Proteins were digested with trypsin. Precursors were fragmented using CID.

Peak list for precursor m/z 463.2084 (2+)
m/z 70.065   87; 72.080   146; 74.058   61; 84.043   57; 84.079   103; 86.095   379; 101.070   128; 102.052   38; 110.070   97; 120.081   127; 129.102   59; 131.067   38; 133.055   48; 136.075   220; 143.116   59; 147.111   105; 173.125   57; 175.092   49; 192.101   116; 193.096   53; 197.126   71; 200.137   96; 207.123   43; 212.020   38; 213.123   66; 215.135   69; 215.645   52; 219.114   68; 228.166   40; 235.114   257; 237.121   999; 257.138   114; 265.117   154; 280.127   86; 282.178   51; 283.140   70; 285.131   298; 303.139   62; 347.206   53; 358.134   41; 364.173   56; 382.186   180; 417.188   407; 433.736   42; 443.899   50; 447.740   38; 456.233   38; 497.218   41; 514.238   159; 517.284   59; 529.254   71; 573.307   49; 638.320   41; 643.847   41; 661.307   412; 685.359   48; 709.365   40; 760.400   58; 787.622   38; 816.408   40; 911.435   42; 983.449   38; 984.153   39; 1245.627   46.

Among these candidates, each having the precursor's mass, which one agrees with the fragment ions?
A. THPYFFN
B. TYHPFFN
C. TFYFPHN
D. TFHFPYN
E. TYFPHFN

E
The counts of b and y ions that match are 1 for A, 3 for B, 1 for C, 0 for D and 5 for E.

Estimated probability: 0.95
Annotated peaks: 280.127 [y2]; 417.188 [y3]; 514.238 [y4]; 661.307 [y5]; 265.117 [b2]; 497.218 [y4-NH3]; 237.121 [a2]; 382.186 [FPH internal]; 529.254 [FPHF internal]; 70.065 [P immonium]; 74.058 [T immonium]; 110.070 [H immonium]; 120.081 [F immonium]; 136.075 [Y immonium]